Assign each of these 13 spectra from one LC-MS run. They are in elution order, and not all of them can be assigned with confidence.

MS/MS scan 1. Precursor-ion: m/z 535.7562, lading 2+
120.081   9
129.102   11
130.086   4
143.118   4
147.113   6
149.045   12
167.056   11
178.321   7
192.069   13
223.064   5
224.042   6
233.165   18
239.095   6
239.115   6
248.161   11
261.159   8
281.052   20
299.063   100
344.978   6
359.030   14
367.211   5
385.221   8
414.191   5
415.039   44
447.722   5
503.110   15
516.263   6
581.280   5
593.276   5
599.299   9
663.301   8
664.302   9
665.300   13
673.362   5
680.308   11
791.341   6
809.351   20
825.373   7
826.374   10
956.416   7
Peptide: LFESSGC(+71.04)AGK via the M+1 peak (very high, 99%)
Interpreted peaks: {"imm F": 120.081, "y1-18": 129.102, "y1-17": 130.086, "y1": 147.113, "a2": 233.165, "b2": 261.159, "y6": 593.276, "y7": 680.308, "y8-18": 791.341, "y8": 809.351, "y9": 956.416}

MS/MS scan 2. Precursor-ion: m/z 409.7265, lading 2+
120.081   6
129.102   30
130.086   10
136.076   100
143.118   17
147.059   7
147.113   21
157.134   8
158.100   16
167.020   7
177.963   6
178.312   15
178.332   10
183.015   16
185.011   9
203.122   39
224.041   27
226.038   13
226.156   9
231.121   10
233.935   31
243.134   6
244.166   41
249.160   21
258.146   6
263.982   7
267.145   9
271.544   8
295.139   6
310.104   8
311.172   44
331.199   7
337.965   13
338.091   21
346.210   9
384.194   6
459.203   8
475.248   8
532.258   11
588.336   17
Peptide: MVLSGPSK (low, 45%); else MVLEAQK (very low, 20%); else none of these (very low, 35%)
Different peptides fit this precursor.
Interpreted peaks (top candidate): {"y1-18": 129.102, "y1-17": 130.086, "y1": 147.113, "a2": 203.122, "b2": 231.121, "y3": 331.199, "y5": 475.248, "y6": 588.336}

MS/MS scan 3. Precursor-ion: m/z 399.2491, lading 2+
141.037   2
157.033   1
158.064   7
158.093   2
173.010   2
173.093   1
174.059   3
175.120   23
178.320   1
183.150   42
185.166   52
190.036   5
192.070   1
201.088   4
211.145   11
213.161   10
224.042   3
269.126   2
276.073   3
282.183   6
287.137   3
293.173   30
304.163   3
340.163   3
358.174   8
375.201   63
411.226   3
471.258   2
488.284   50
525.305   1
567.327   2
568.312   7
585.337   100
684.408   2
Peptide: IVPIAER (very high, 99%)
Interpreted peaks: {"y1-17": 158.093, "internal-AE-28": 173.093, "y1": 175.120, "internal-PI-28": 183.150, "a2": 185.166, "internal-AE": 201.088, "internal-PI": 211.145, "b2": 213.161, "internal-PIA": 282.183, "y2-17": 287.137, "y5^2": 293.173, "y2": 304.163, "y3-17": 358.174, "y3": 375.201, "internal-PIAE": 411.226, "y4-17": 471.258, "y4": 488.284, "y5-18": 567.327, "y5-17": 568.312, "y5": 585.337, "y6": 684.408}

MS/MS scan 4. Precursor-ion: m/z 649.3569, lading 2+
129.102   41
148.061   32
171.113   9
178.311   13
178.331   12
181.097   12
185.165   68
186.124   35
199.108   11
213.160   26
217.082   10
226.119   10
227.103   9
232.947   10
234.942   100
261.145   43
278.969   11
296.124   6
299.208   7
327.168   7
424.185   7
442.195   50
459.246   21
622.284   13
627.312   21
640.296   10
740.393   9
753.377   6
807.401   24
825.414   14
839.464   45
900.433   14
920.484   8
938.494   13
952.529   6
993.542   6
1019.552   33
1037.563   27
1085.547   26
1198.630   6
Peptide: VLGKPQTDPTLE (very high, 99%)
Interpreted peaks: {"y1": 148.061, "internal-LG": 171.113, "internal-PT-18": 181.097, "a2": 185.165, "internal-GK": 186.124, "internal-PT": 199.108, "b2": 213.160, "internal-TD": 217.082, "internal-PQ": 226.119, "y2": 261.145, "internal-LGK": 299.208, "internal-PQT": 327.168, "internal-PQTD": 442.195, "y4": 459.246, "internal-PQTDPT": 640.296, "b8": 839.464, "y8": 900.433, "b10-18": 1019.552, "b10": 1037.563, "y10": 1085.547, "y11": 1198.630}

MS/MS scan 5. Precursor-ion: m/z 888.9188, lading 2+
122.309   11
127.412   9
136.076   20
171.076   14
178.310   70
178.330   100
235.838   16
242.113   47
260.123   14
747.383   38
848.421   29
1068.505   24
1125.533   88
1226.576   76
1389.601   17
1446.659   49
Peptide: STAAGYTGGYTPNPTYR (high, 90%)
Interpreted peaks: {"imm Y": 136.076, "b2-18": 171.076, "b3-18": 242.113, "b3": 260.123, "y6": 747.383, "y7": 848.421, "y9": 1068.505, "y10": 1125.533, "y11": 1226.576, "y13": 1446.659}

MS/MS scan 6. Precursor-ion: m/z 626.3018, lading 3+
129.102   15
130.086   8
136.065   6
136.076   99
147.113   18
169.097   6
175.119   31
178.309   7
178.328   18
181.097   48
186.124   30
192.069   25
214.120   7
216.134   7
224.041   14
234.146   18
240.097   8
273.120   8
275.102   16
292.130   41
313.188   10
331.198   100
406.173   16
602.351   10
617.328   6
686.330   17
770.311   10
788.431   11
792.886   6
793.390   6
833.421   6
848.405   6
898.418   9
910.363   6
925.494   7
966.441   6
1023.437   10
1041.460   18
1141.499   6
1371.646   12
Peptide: YQNVGGGC(+71.04)THWGTIPSK via the M+1 peak (very high, 99%)
Interpreted peaks: {"y1-18": 129.102, "y1-17": 130.086, "imm Y": 136.076, "y1": 147.113, "internal-NV-28": 186.124, "internal-NV": 214.120, "y2-18": 216.134, "y2": 234.146, "b2-17": 275.102, "b2": 292.130, "y3-18": 313.188, "y3": 331.198, "b3": 406.173, "y6": 602.351, "y13^2": 686.330, "y7": 788.431, "y15^2": 792.886, "y15^2 iso1": 793.390, "y16-17^2": 848.405, "y8": 925.494, "y13": 1371.646}

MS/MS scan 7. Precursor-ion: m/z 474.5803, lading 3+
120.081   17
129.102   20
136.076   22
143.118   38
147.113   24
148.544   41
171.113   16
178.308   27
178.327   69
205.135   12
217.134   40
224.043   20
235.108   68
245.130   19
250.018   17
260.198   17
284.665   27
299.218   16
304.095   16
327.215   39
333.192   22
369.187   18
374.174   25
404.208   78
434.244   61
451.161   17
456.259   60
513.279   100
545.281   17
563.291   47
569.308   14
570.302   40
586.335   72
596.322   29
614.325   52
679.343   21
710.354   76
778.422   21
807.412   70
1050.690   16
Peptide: RAVEGTPFEC(+71.04)LK via the M+1 peak (high, 90%)
Interpreted peaks: {"imm F": 120.081, "y1-18": 129.102, "internal-AV-28": 143.118, "y1": 147.113, "internal-AV": 171.113, "internal-PF-28": 217.134, "internal-PF": 245.130, "y2": 260.198, "a3": 299.218, "internal-EC(+71.04)": 304.095, "b3": 327.215, "internal-PFE": 374.174, "y6^2": 404.208, "y3": 434.244, "b4": 456.259, "b5": 513.279, "y4-18": 545.281, "y4": 563.291, "a6": 586.335, "b6-18": 596.322, "b6": 614.325, "y5": 710.354, "y6": 807.412}

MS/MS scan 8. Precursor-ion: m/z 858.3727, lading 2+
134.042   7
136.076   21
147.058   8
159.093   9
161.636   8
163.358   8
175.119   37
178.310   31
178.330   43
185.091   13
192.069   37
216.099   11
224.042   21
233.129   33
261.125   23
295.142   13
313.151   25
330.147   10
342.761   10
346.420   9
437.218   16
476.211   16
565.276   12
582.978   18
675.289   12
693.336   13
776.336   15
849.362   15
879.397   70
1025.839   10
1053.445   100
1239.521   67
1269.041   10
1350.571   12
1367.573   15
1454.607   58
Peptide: YPSQWC(+71.04)GEQQFDR via the M+1 peak (very high, 99%)
Interpreted peaks: {"imm Y": 136.076, "imm W": 159.093, "y1": 175.119, "internal-PS": 185.091, "internal-SQ": 216.099, "a2": 233.129, "b2": 261.125, "internal-PSQ-18": 295.142, "internal-PSQ": 313.151, "b3-18": 330.147, "y3": 437.218, "b4": 476.211, "y4": 565.276, "y10-18^2": 675.289, "y5": 693.336, "y12^2": 776.336, "p-17^2": 849.362, "y7": 879.397, "y8": 1053.445, "y9": 1239.521, "y10-17": 1350.571, "y10": 1367.573, "y11": 1454.607}

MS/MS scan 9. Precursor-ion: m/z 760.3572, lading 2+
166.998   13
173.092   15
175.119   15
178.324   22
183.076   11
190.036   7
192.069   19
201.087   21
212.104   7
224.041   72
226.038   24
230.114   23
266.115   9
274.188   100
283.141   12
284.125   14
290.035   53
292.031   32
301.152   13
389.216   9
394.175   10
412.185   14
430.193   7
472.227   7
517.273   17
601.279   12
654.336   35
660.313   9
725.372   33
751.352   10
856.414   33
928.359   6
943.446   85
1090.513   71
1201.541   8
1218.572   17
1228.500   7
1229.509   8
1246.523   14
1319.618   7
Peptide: EATQFSMAHQDVR (very high, 99%)
Interpreted peaks: {"a2": 173.092, "y1": 175.119, "b2-18": 183.076, "b2": 201.087, "internal-TQ-18": 212.104, "internal-TQ": 230.114, "y2": 274.188, "internal-ATQ-18": 283.141, "b3-18": 284.125, "internal-ATQ": 301.152, "y3": 389.216, "b4-18": 412.185, "b4": 430.193, "y8^2": 472.227, "y4": 517.273, "y10-17^2": 601.279, "y5": 654.336, "y11^2": 660.313, "y6": 725.372, "p-18^2": 751.352, "y7": 856.414, "y8": 943.446, "y9": 1090.513, "y10-17": 1201.541, "y10": 1218.572, "b11-18": 1228.500, "b11-18 iso1": 1229.509, "b11": 1246.523, "y11": 1319.618}

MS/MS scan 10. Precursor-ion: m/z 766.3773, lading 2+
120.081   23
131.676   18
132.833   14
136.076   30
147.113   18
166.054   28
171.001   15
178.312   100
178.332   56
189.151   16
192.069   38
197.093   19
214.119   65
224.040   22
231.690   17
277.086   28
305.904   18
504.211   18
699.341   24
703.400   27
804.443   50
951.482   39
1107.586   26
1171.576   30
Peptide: VNFGYM(+15.99)TGSDALIK (high, 90%)
Interpreted peaks: {"imm F": 120.081, "imm Y": 136.076, "y1": 147.113, "b2-17": 197.093, "b2": 214.119, "y7": 703.400, "y8": 804.443, "y9": 951.482, "y11": 1171.576}

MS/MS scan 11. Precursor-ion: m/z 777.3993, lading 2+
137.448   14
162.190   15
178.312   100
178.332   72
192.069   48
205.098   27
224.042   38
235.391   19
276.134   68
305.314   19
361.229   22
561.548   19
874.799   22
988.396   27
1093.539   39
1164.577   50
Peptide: FGAIAGC(+71.04)MVTEGVVK via the M+1 peak (high, 90%)
Interpreted peaks: {"b2": 205.098, "b3": 276.134, "y10": 1093.539, "y11": 1164.577}

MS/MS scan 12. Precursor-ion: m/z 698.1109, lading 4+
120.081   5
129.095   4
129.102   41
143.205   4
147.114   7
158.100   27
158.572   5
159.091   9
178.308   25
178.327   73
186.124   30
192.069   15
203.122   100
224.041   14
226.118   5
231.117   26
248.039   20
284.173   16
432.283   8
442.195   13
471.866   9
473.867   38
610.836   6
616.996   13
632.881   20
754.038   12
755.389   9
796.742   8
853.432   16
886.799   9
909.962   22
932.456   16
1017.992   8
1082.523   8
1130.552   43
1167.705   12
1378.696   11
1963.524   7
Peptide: MVLGKPQTDPTLEWFLSHC(+71.04)HIHK via the M+1 peak (high, 90%)
Interpreted peaks: {"imm F": 120.081, "y1-18": 129.102, "y1": 147.114, "imm W": 159.091, "internal-GK": 186.124, "a2": 203.122, "internal-PQ": 226.118, "b2": 231.117, "y2": 284.173, "internal-PQTD": 442.195, "y18^3": 754.038, "y19^3": 796.742, "y21^3": 853.432, "y14^2": 909.962, "y7": 932.456, "y16^2": 1017.992, "y18^2": 1130.552, "y10": 1378.696}

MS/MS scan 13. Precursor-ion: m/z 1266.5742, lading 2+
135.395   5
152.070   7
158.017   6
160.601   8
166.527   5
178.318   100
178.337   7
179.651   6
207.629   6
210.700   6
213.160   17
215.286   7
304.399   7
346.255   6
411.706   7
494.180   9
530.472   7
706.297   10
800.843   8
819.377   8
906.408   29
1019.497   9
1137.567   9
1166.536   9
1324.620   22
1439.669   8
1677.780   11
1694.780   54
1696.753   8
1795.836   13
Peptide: LVMSC(+71.04)MTPASDGTFISIDDEEAK via the M+1 peak (high, 90%)
Interpreted peaks: {"b2": 213.160, "y6": 706.297, "y7": 819.377, "y8": 906.408, "y9": 1019.497, "y10": 1166.536, "y12": 1324.620, "y13": 1439.669, "y16-17": 1677.780, "y16": 1694.780, "y17": 1795.836}

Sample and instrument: The study asks how the meiotic recombinase DMC1 of Arabidopsis is ubiquitinated and degraded. Recombinant DMC1 expressed in and purified from E. coli was ubiquitinated in vitro and analysed by LC-MS/MS to map ubiquitinated lysines. Proteins were proteolysed with trypsin. The mass spectrometer was Orbitrap Fusion Lumos.